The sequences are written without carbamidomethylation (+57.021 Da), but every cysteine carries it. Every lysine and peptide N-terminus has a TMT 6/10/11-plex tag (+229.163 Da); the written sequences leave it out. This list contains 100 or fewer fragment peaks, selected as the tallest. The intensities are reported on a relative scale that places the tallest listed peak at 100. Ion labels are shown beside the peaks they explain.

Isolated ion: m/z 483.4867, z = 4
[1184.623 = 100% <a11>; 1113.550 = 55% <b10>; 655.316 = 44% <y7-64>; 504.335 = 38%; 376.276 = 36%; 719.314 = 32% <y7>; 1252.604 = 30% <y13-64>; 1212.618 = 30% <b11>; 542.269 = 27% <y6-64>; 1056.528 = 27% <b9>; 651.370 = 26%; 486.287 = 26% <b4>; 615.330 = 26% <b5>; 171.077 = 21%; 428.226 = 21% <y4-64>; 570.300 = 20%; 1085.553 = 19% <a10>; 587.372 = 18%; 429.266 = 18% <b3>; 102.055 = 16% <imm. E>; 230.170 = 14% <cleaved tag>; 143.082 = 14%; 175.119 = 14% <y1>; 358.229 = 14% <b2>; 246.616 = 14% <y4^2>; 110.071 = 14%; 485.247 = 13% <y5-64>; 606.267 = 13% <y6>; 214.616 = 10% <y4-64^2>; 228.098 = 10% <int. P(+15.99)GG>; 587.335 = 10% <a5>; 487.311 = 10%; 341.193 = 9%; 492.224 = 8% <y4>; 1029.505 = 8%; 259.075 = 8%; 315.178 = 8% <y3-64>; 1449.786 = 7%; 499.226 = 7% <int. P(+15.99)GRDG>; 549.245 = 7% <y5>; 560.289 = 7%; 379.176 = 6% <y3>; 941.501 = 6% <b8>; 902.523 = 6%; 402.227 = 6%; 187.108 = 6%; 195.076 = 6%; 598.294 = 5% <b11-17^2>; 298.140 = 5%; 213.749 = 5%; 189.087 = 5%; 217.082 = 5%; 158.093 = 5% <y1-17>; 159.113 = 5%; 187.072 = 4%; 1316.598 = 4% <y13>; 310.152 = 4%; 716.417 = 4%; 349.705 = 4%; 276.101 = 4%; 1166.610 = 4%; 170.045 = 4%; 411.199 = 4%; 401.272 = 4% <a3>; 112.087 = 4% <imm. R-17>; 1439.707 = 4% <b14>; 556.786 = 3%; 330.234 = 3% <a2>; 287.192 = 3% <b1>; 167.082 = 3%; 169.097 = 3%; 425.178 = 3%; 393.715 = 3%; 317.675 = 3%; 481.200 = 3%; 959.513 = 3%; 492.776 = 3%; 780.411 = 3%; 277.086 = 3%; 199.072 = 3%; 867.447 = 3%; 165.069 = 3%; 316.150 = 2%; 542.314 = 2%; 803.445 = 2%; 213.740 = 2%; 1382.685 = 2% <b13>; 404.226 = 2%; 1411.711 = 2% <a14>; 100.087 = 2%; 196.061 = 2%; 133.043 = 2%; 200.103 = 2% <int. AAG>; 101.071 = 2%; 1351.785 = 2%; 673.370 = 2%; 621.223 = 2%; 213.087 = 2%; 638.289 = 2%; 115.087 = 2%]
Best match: GAAGEP(+15.99)GRDGVP(+15.99)GGP(+15.99)GM(+15.99)R
ID confidence: moderate
Could also be: none close
Precursor neutral mass: 1929.918 Da

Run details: Sample: Homo sapiens. Conditions of this sample: material: esophageal biopsy; multiplexed: Barrett's esophagus, paired adjacent normal and non-Barrett's control biopsies. Proteins were cut into peptides with trypsin. The measurements were made on Q Exactive HF-X. The peak lists were processed by MaxQuant, which moves fragments of known charge to their 1+ m/z.